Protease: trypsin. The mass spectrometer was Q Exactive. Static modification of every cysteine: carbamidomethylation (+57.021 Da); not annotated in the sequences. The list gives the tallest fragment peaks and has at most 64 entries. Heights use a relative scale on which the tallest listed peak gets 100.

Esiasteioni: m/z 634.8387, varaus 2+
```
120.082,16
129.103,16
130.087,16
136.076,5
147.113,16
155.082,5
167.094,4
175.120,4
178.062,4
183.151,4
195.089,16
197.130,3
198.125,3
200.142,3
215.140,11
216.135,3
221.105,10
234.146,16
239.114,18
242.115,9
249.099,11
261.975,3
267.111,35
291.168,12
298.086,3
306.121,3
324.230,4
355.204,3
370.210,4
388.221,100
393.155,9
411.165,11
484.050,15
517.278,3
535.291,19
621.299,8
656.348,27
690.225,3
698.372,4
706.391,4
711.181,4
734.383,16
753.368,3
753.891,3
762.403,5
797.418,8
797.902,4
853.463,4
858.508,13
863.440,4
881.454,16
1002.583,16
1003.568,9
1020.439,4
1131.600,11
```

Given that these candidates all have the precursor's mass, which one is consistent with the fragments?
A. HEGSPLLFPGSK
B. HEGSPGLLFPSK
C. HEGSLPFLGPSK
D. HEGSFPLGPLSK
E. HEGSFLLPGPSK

A, i.e. HEGSPLLFPGSK. Count the b and y ions that match: 12 for A, 6 for B, 9 for C, 6 for D and 8 for E.

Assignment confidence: confident
Assigned peaks: 120.082 -> imm F; 129.103 -> y1-H2O; 130.087 -> y1-NH3; 147.113 -> y1; 155.082 -> internal PG; 216.135 -> y2-H2O; 234.146 -> y2; 239.114 -> a2; 242.115 -> internal GSP; 249.099 -> b2-H2O; 267.111 -> b2; 291.168 -> y3; 306.121 -> b3-H2O; 324.230 -> internal PLL; 370.210 -> y4-H2O; 388.221 -> y4; 393.155 -> b4-H2O; 411.165 -> b4; 517.278 -> y5-H2O; 535.291 -> y5; 621.299 -> b6; 706.391 -> a7; 734.383 -> b7; 853.463 -> a8; 858.508 -> y8; 863.440 -> b8-H2O; 881.454 -> b8; 1131.600 -> y11